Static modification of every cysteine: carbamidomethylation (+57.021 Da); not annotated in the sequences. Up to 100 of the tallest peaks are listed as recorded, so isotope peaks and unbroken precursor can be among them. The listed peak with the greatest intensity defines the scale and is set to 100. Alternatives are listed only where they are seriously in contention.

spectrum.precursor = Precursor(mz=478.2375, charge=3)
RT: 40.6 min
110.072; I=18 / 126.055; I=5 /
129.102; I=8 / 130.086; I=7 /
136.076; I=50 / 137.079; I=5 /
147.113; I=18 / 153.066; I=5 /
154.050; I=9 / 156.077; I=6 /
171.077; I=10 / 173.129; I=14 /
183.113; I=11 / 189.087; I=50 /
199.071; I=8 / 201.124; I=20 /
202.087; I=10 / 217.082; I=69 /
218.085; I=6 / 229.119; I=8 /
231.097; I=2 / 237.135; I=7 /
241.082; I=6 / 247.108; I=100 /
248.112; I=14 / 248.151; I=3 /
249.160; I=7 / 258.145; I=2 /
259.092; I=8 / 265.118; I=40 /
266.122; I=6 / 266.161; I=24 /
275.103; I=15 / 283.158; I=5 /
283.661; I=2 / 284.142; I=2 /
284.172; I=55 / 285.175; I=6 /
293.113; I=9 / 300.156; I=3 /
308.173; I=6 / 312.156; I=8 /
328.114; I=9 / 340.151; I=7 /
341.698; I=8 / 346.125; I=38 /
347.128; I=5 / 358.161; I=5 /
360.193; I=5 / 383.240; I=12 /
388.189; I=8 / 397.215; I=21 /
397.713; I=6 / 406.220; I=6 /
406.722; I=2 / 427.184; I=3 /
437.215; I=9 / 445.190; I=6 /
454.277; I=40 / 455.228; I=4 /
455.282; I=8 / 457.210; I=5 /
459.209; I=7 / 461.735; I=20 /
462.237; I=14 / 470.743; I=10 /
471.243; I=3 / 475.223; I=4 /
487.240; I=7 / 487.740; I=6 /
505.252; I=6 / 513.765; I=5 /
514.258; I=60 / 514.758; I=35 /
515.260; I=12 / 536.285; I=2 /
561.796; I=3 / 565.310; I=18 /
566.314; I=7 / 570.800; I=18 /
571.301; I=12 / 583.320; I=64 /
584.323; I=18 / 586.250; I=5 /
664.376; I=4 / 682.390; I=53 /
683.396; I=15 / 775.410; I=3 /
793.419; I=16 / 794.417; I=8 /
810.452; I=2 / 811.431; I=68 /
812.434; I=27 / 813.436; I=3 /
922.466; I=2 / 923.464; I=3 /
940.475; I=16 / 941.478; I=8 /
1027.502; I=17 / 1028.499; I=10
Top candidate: EYLSEEVQ[Deamidated]AVHK
Confidence: 99%
Mods: deamidation on Q8; Calculated monoisotopic mass: 1431.6882 Da; Matched intensity: 82%; Bonds covered: 10 of 11; Source protein: Ubiquitin carboxyl-terminal hydrolase 39 (USP39, Q53GS9); Residues: 482-493; Precursor neutral mass: 1431.691 Da; Residues whose order the peaks leave open: E1-Y2
Annotated peaks: Imm-H at 110.072, y1-H2O at 129.102, y1-NH3 at 130.086, Imm-Y at 136.076, Imm-Y iso1 at 137.079, y1 at 147.113, int. LS-CO at 173.129, int. LS-H2O at 183.113, int. SE-CO at 189.087, int. SE-H2O at 199.071, int. LS at 201.124, int. SE at 217.082, int. SE iso1 at 218.085, int. EV at 229.119, int. EE-CO at 231.097, int. VH at 237.135, int. EE-H2O at 241.082, int. EE at 259.092, a2 at 265.118, a2 iso1 at 266.122, y2-H2O at 266.161, b2-H2O at 275.103, y2 at 284.172, y2 iso1 at 285.175, b2 at 293.113, int. VQ[Deamidated]A at 300.156, int. AVH at 308.173, int. SEE-H2O at 328.114, int. EEV-H2O at 340.151, y6^2+ at 341.698, int. SEE at 346.125, int. SEE iso1 at 347.128, int. EEV at 358.161, y3 at 383.240, b3-H2O at 388.189, y7-H2O^2+ at 397.215, y7-H2O^2+ iso1 at 397.713, y7^2+ at 406.220, y7^2+ iso1 at 406.722, int. Q[Deamidated]AVH at 437.215, int. SEEV at 445.190, y4 at 454.277, y4 iso1 at 455.282, int. LSEE at 459.209, y8-H2O^2+ at 461.735, y8-H2O^2+ iso1 at 462.237, y8^2+ at 470.743, y8^2+ iso1 at 471.243, b4-H2O at 475.223, y9-H2O^2+ at 505.252, y9^2+ at 514.258, y9^2+ iso1 at 514.758, y9^2+ iso2 at 515.260, y10-H2O^2+ at 561.796, y10^2+ at 570.800, y10^2+ iso1 at 571.301, y5 at 583.320, y5 iso1 at 584.323, y6 at 682.390, y6 iso1 at 683.396, y7-H2O at 793.419, y7-H2O iso1 at 794.417, y7 at 811.431, y7 iso1 at 812.434, y7 iso2 at 813.436, y8-H2O at 922.466, y8-H2O iso1 at 923.464, y8 at 940.475, y8 iso1 at 941.478, y9 at 1027.502, y9 iso1 at 1028.499

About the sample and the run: Sampled organism(s): Homo sapiens. The digest was prepared with trypsin. Fragmentation by HCD.